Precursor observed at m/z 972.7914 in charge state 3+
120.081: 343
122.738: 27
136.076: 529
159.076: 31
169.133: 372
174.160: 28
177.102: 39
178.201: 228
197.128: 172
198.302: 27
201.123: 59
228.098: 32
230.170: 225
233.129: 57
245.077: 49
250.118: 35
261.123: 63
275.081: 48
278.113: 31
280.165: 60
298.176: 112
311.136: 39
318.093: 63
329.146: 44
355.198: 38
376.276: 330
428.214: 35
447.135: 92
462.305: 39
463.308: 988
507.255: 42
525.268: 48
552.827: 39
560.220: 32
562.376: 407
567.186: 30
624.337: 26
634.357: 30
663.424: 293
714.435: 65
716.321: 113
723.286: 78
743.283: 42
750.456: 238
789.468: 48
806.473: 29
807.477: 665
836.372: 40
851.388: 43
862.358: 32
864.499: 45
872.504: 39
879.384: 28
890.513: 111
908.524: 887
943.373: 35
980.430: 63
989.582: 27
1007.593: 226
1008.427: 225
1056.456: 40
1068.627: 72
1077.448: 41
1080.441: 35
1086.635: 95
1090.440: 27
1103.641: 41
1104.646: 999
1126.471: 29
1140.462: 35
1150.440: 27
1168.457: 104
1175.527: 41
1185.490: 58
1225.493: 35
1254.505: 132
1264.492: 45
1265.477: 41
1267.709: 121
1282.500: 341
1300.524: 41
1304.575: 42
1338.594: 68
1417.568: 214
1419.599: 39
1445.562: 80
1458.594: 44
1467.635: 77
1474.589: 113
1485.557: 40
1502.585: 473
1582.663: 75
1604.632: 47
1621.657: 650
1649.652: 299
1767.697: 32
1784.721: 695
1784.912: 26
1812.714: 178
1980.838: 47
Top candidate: SDDEIRYEC(+57.02)NYGFYPVTGSTVSK(+229.16), probability 99%
Modifications: carbamidomethylation on C9 and a TMT 6/10/11-plex tag on K23
Formula: C125[13C]4H191N30[15N]O44S
Precursor error: +1.3 ppm
Intensity explained: 87%
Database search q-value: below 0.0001
Observed mass: 2915.352 Da
Order taken from the database: S1-D3
Peak identities:
F immonium: 120.081
Y immonium: 136.076
TG internal: 159.076
PV-CO internal: 169.133
PV internal: 197.128
VT internal: 201.123
cleaved tag: 230.170
YP-CO internal: 233.129
DE internal: 245.077
NY-CO internal: 250.118
YP internal: 261.123
C(+57.02)N internal: 275.081
NY internal: 278.113
PVT-H2O internal: 280.165
PVT internal: 298.176
b3: 318.093
PVTG internal: 355.198
y1: 376.276
b4: 447.135
y2: 463.308
y9++: 552.827
b5: 560.220
y3: 562.376
YEC(+57.02)N internal: 567.186
y10++: 634.357
y4: 663.424
b6: 716.321
b11++: 723.286
b12-NH3++: 743.283
y5: 750.456
y6-H2O: 789.468
y6: 807.477
a7: 851.388
b7-NH3: 862.358
b7: 879.384
y7-H2O: 890.513
y7: 908.524
a8: 980.430
y8-H2O: 989.582
y8: 1007.593
b8: 1008.427
y9-H2O: 1086.635
y9: 1104.646
a9: 1140.462
b9-H2O: 1150.440
b9: 1168.457
a10: 1254.505
b10-H2O: 1264.492
b10-NH3: 1265.477
y10: 1267.709
b10: 1282.500
a11: 1417.568
b11: 1445.562
a12: 1474.589
b12-NH3: 1485.557
b12: 1502.585
a13: 1621.657
b13: 1649.652
a14: 1784.721
b14: 1812.714

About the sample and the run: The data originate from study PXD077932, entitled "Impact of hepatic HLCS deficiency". The sample was prepared from Mus musculus. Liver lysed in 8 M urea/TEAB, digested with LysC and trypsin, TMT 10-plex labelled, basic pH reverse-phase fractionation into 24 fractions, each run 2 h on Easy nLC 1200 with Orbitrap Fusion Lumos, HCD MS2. Experimental condition: run type: fraction series; material: liver; genotype: Hlcs floxed; time: 24 h fasted; tmt mix: eGFP-injected control and iCre-injected Hlcs liver knockout; fraction: 16. Enzyme: trypsin. The fragmentation method was HCD, and the measurements were made on Orbitrap Fusion Lumos.